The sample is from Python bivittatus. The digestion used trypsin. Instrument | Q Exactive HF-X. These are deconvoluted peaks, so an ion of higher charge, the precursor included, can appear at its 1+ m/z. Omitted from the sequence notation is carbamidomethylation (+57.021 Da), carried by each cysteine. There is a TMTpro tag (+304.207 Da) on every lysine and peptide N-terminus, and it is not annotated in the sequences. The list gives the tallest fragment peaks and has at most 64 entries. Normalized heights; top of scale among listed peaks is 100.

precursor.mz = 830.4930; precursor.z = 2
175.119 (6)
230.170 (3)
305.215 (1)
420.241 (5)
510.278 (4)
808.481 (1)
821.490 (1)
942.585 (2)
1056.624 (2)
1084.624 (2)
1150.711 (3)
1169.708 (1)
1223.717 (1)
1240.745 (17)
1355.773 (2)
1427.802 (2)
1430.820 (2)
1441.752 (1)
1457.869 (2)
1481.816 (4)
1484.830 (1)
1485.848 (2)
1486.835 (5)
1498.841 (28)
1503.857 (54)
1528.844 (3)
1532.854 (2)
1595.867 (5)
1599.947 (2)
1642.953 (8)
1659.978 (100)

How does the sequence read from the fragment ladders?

The precursor is at m/z 830.4930, its charge is 2+, and its neutral mass is 1658.971 Da.

Beginning at water plus a proton (19.018), read the y ions from the C-terminus:
y1 175.119: +156.101 = R
y 510.278: +335.159 = unidentified residues
y 942.585: +432.307 = K(+304.21)
y 1056.624: +114.039 = N
y 1169.708: +113.084 = L/I
y 1240.745: +71.037 = A
From the final y ion to the full peptide (MH+): 419.23 = D with the terminal +304.21

For the b series, read from the N-terminus and start from a proton (1.007):
b1 420.241: +419.234 = D with the terminal +304.21
b 1150.711: +730.470 = unidentified residues

Reading, N- to C-terminus: DALNK(335.159 Da)R (unresolved stretches are given as masses). Any L could be I.

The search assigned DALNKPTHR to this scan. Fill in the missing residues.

335.159 = PTH (calculated 335.159)
Whole peptide: calculated 1658.971 Da, measured 1658.971.

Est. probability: 99%
Ions assigned:
  175.119 y1+
  510.278 y4+
  942.585 y5+
  1056.624 y6+
  1169.708 y7+
  1240.745 y8+
  420.241 b1+
  1150.711 b5+
  1223.717 y8-NH3+
  821.490 prec-H2O++
  1659.978 prec+
  305.215 whole tag